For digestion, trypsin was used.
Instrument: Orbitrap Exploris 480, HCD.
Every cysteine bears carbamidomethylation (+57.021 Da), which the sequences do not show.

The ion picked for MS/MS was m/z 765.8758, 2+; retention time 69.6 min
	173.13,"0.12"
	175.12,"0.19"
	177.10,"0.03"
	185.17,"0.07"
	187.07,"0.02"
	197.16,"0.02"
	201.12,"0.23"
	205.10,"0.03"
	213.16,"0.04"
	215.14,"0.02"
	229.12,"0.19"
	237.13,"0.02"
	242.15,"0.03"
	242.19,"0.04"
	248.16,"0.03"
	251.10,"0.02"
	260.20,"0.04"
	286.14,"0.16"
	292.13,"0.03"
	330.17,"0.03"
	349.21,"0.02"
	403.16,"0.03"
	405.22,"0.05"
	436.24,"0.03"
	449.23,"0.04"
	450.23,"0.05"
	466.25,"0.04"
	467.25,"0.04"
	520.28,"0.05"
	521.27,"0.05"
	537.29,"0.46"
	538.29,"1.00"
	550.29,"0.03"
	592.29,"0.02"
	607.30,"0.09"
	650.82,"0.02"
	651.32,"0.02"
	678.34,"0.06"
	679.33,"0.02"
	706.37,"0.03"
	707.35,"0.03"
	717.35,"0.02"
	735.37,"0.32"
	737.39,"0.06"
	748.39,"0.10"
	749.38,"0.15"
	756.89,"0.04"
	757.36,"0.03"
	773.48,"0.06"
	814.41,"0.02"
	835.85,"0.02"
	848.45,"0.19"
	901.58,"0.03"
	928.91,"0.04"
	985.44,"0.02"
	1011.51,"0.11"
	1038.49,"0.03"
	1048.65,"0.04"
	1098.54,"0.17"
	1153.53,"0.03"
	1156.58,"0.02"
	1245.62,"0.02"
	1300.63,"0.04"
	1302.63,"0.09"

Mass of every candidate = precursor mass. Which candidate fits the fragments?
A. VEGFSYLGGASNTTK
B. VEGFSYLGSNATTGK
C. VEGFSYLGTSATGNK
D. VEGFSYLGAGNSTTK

D, that is, VEGFSYLGAGNSTTK. Matched b and y fragment ions: 12 for A, 9 for B, 9 for C and 14 for D.

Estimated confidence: 99%
Peak annotations:
248.16  y2
349.21  y3
436.24  y4
550.29  y5
607.30  y6
678.34  y7
735.37  y8
848.45  y9
1011.51  y10
1098.54  y11
1245.62  y12
1302.63  y13
229.12  b2
286.14  b3
717.35  y8-H2O
201.12  a2
757.36  p-NH3^2
242.15  internal LGA
292.13  internal GFS
405.22  internal YLGA